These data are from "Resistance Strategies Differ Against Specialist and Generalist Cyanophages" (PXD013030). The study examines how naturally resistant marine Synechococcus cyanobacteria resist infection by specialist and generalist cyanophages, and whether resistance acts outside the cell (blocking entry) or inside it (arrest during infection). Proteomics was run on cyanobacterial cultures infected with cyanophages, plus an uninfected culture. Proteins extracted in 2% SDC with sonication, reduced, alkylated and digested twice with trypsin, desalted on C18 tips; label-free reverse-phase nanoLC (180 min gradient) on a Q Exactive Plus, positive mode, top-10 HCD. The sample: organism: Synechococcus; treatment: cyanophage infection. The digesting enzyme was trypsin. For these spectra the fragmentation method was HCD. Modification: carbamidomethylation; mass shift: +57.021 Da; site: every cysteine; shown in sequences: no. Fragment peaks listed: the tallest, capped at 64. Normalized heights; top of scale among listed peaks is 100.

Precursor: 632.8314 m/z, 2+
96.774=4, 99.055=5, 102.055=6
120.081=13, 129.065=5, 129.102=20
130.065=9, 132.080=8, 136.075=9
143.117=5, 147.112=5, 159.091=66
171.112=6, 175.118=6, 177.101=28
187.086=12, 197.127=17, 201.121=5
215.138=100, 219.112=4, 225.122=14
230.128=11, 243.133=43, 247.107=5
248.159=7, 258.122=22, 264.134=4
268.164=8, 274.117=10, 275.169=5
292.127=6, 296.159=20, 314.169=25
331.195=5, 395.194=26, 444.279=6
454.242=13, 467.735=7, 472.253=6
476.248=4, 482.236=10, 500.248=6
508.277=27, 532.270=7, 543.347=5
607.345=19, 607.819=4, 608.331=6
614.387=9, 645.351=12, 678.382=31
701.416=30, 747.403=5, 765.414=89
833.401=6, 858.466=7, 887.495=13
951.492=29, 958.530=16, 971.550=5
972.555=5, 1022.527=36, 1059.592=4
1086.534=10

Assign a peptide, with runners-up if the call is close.
EIAWSAVIM[Oxidation]TK
Confidence in the match: 99%
Close rivals: n/a

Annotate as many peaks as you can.
a1 102.055
y1-H2O 129.102
internal AV-CO 143.117
y1 147.112
immonium W 159.091
internal AV 171.112
a2 215.138
b2-H2O 225.122
internal AW-CO 230.128
b2 243.133
y2 248.159
internal AW 258.122
internal WS 274.117
b3-H2O 296.159
b3 314.169
y3-CH4SO 331.195
y3 395.194
y4-CH4SO 444.279
y8-NH3++ 467.735
a4 472.253
y8++ 476.248
b4-H2O 482.236
b4 500.248
y4 508.277
y5-CH4SO 543.347
y5 607.345
y6-CH4SO 614.387
y6 678.382
y7-CH4SO 701.416
y7-H2O 747.403
y7 765.414
y8-CH4SO 887.495
y8 951.492
y9-CH4SO 958.530
y9 1022.527